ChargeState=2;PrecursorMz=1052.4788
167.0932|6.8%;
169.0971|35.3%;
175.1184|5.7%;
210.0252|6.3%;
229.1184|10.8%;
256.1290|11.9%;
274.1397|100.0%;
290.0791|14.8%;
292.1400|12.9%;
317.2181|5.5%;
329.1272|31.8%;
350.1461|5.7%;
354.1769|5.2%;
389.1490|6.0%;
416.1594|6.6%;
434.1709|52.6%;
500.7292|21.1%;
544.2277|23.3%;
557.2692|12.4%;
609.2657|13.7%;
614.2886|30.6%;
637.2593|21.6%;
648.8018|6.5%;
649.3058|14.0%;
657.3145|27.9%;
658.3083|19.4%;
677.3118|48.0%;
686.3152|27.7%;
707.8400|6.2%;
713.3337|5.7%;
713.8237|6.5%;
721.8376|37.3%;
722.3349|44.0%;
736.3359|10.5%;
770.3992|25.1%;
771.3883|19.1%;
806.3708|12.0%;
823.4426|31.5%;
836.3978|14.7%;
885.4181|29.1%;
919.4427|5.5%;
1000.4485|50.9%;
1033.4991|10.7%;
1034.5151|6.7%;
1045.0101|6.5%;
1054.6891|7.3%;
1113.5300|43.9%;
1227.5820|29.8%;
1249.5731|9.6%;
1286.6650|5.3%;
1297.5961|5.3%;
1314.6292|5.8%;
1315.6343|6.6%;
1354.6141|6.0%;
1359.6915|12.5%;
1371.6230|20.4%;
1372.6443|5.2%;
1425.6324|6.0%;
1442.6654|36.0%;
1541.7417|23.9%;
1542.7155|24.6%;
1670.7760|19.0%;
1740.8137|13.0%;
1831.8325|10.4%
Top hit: H[Carbamidomethyl]PHDIIDDINSGAVEC[Carbamidomethyl]PAS (confidence 50%); alternatively [Carbamidomethyl]-HPHDIIDDINSGAVEC[Carbamidomethyl]PAS (confidence 10%); alternatively HPH[Carbamidomethyl]DIIDDINSGAVEC[Carbamidomethyl]PAS (confidence 5%)
The fragments leave the site open.
Precursor neutral mass: 2102.943 Da
Assignments, taking the likeliest candidate:
  167.0932 a1
  169.0971 int. PA
  229.1184 int. DI
  256.1290 y3-18
  274.1397 y3
  290.0791 int. EC[Carbamidomethyl]
  292.1400 b2
  329.1272 int. C[Carbamidomethyl]PA
  350.1461 int. PHD
  389.1490 int. VEC[Carbamidomethyl]
  416.1594 y4-18
  434.1709 y4
  544.2277 b4
  557.2692 b9^2
  614.2886 b10^2
  648.8018 b11-18^2
  649.3058 b11-17^2
  657.3145 b5
  677.3118 b12-18^2
  686.3152 b12^2
  713.3337 b13-17^2
  721.8376 b13^2
  722.3349 b13^2 13C
  770.3992 b6
  885.4181 b7
  1000.4485 b8
  1113.5300 b9
  1227.5820 b10
  1297.5961 b11-17
  1314.6292 b11
  1315.6343 b11 13C
  1354.6141 b12-17
  1371.6230 b12
  1425.6324 b13-17
  1442.6654 b13
  1541.7417 b14
  1542.7155 y15-18
  1670.7760 b15

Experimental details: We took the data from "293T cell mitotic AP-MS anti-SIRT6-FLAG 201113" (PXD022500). Source organism: Homo sapiens. Paclitaxel-arrested 293T cells lysed, anti-FLAG immunoprecipitation, SDS-PAGE, in-gel tryptic digestion; nano-LC C18 120 min gradient, Q Exactive HF-X DDA, ion trap CID MS/MS; Sequest HT/Proteome Discoverer and SAINT scoring. Sample conditions: strain: HEK293T; material: cells; treatment: paclitaxel (mitotic arrest); time: mitosis; medium: DMEM with 10% fetal bovine serum; extract: anti-FLAG immunoprecipitation, in-gel digest. The protease here was trypsin. Fragmentation was done with HCD.